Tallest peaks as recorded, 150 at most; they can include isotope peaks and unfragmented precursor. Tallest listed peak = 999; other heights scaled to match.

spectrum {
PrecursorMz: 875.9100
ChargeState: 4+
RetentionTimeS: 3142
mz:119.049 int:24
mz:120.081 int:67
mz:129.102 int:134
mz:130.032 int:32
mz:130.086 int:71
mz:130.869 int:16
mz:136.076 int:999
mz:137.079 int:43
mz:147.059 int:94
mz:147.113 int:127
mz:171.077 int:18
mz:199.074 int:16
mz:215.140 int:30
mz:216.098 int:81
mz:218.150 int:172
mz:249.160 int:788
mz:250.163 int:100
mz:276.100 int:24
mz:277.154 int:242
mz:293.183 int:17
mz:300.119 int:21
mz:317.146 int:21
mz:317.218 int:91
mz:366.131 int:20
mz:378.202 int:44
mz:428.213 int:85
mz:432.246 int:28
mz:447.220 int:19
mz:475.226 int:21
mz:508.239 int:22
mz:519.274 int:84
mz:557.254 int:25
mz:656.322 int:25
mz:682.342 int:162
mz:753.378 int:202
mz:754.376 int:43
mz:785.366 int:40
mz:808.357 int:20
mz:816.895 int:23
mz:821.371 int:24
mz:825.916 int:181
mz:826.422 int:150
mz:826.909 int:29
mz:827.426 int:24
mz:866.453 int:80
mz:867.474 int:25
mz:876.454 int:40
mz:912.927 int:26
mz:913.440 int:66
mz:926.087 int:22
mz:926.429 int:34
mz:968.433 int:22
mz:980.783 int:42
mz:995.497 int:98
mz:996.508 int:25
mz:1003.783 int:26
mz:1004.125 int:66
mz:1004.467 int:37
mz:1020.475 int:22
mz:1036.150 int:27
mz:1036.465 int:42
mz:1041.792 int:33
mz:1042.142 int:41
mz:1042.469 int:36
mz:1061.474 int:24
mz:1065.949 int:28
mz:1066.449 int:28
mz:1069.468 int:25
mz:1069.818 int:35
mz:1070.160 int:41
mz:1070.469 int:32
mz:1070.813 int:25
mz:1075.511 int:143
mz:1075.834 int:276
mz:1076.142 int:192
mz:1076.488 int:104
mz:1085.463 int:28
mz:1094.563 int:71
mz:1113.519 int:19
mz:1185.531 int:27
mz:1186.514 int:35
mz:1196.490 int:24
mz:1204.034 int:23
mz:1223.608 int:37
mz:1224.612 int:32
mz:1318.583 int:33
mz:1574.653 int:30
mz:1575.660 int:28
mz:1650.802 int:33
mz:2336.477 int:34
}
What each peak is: 147.113 is y1 +K; 218.150 is y2 +A; 317.218 is y3 +V; 432.246 is y4 +D; 519.274 is y5 +S; 682.342 is y6 +Y; 753.378 is y7 +A; 866.453 is y8 +I; 995.497 is y9 +E; 1094.563 is y10 +V; 1223.608 is y11 +E; 1650.802 is y15; 825.916 is y15++; 912.927 is y16++ +C[+71.0371]; 1020.475 is y18++ +NT; 1003.783 is y26+++; 1041.792 is y27+++ +N; 1075.511 is y28+++ +T; 277.154 is b2 +YL; 378.202 is b3 +T; 1204.034 is b20++; 129.102 is y1-H2O; 130.086 is y1-NH3; 816.895 is y15-H2O++; 475.226 is b4-NH3; 249.160 is a2; 215.140 is int. LT; 216.098 is int. TN; 276.100 is int. TC[+71.0371]; 300.119 is int. PSD; 317.146 is int. TNT; 366.131 is int. YSD; 428.213 is int. PSDK; 557.254 is int. PSDKE; 656.322 is int. PSDKEV; 120.081 is imm. F; 136.076 is imm. Y; 137.079 is imm. Y M+1; 250.163 is a2 M+1; 754.376 is y7 M+1; 826.422 is y15++ M+1; 996.508 is y9 M+1; 1004.125 is y26+++ M+1; 1004.467 is y26+++ M+2; 1224.612 is y11 M+1
First choice: YLTNAYSRDEFTNTC[+71.0371]PSDKEVEIAYSDVAK, high, 85%
Modifications: propionamide on C15
Molecular formula: C152H230N38O55S
Calculated monoisotopic mass: 3499.6089 Da
Matched intensity: 72%
From protein: Chloride intracellular channel protein 4 (CLIC4, Q9Y696)
Observed mass: 3499.611 Da
Order not shown by the fragments: Y1-L2, A5-T12, N13-T14, P16-K19

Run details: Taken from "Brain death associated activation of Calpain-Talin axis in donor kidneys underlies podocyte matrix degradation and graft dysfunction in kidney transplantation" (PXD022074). Biological source: Homo sapiens. Sample conditions: run type: fraction series; material: kidney cortex biopsy, pooled; fraction: gel slice 18. Proteolytic enzyme: trypsin. The mass spectrometer was Q Exactive HF.